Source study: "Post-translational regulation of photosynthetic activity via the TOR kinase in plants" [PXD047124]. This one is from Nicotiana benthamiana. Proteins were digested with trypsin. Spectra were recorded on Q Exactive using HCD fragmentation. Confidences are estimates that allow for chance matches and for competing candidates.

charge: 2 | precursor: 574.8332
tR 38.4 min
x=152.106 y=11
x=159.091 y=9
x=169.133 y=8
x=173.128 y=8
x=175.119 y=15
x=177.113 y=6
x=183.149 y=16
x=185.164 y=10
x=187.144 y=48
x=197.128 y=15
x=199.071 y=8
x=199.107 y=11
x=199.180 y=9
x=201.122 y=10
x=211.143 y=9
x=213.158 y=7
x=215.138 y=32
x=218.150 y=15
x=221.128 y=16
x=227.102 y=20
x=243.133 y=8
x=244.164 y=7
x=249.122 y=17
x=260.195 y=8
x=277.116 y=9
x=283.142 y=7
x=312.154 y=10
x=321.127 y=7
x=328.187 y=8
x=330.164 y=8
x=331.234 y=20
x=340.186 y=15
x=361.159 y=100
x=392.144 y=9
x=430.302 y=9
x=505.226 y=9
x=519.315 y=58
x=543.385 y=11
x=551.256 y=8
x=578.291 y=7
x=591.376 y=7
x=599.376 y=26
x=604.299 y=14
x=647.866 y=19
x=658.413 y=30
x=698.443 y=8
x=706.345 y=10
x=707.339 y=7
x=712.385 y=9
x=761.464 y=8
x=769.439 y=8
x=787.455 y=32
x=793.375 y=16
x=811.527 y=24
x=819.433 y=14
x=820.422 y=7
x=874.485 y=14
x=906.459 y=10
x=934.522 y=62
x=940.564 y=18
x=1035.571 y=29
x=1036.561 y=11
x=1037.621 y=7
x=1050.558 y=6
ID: LTFEDLVIAK (confident)
Modified residues: none; Calculated monoisotopic mass: 1147.6489 Da; Precursor error: +2.6 ppm; Explained intensity: 34%; Cleavages seen: 8 of 9; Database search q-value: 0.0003; Order taken from the database: A9-K10
Peak labels: {"187.14": "a(2)", "197.13": "b(2)-H2O", "201.12": "y(2)-NH3", "215.14": "b(2)", "218.15": "y(2)", "328.19": "internal DLV", "331.23": "y(3)", "392.14": "internal FED", "430.30": "y(4)", "505.23": "internal FEDL", "543.39": "y(5)", "658.41": "y(6)", "769.44": "y(7)-H2O", "787.46": "y(7)", "934.52": "y(8)", "1035.57": "y(9)"}